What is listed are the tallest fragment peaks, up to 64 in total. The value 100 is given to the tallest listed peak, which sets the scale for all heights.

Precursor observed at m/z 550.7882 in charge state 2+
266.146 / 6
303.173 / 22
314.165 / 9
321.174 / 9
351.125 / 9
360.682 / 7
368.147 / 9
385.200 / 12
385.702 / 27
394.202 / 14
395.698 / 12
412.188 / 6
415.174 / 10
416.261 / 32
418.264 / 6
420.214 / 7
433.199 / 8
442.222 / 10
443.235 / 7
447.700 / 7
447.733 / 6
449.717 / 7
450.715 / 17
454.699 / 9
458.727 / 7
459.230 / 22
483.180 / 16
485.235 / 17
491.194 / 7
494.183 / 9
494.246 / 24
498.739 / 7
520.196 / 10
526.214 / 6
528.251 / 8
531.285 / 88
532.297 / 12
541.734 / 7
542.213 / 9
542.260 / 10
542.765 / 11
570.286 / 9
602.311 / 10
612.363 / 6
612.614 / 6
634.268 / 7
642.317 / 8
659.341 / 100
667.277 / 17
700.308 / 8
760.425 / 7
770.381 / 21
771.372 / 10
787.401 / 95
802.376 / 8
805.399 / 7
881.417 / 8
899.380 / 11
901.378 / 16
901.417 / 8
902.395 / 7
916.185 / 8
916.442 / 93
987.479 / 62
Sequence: LAEQQDLQR
Estimated confidence: almost certain, 99%
Precursor error: -0.3 ppm; Share of listed intensity explained: 60%; Bonds covered: 7 of 8; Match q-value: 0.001; From protein: Nesprin-2 (SYNE2, Q8WXH0); Residues: 6063-6071; Species: Homo sapiens; Residues the ladder does not order: Q8-R9
Fragment assignments: 659.341 -> y5, 787.401 -> y6, 916.442 -> y7, 531.285 -> y4, 987.479 -> y8, 416.261 -> y3, 494.246 -> y8 2+, 303.173 -> y2, 770.381 -> y6-NH3, 485.235 -> y8-H2O 2+, 394.202 -> y6 2+, 385.200 -> y6-H2O 2+, 442.222 -> b4, 314.165 -> b3, 321.174 -> y5-H2O 2+, 570.286 -> b5, 642.317 -> y5-NH3, 458.727 -> y7 2+, 449.717 -> y7-H2O 2+, 266.146 -> y4 2+

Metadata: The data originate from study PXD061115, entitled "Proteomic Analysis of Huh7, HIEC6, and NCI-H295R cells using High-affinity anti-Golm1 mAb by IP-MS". Sampled organism(s): Homo sapiens. Recorded for this sample: strain: HIEC-6; treatment: control IgG pull-down; extract: immunoprecipitation. Proteins were cut into peptides with trypsin. Instrument of acquisition: Bruker Daltonics timsTOF series.